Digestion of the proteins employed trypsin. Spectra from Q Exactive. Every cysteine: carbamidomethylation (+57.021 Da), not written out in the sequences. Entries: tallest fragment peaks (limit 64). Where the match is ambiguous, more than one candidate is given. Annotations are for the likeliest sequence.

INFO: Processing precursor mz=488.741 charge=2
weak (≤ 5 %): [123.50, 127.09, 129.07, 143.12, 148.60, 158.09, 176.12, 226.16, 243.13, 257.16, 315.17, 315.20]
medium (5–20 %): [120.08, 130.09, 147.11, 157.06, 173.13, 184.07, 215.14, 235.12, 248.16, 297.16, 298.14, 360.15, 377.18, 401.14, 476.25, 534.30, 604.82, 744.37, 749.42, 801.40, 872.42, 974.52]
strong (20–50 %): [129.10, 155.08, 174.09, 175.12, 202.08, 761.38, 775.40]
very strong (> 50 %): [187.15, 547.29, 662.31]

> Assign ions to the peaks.
| m/z | ion |
|---|---|
| 175.12 | y1 |
| 377.18 | y3 |
| 476.25 | y4 |
| 547.29 | y5 |
| 662.31 | y6 |
| 775.40 | y7 |
| 202.08 | b2 |
| 315.17 | b3 |
| 158.09 | y1-NH3 |
| 360.15 | y3-NH3 |
| 184.07 | b2-H2O |
| 297.16 | b3-H2O |
| 298.14 | b3-NH3 |
| 174.09 | a2 |
| 176.12 | y1 M+1 |

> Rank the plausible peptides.
NSIDAVSDR (near certain, 99%)

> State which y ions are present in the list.
y1, y3, y4, y5, y6 and y7.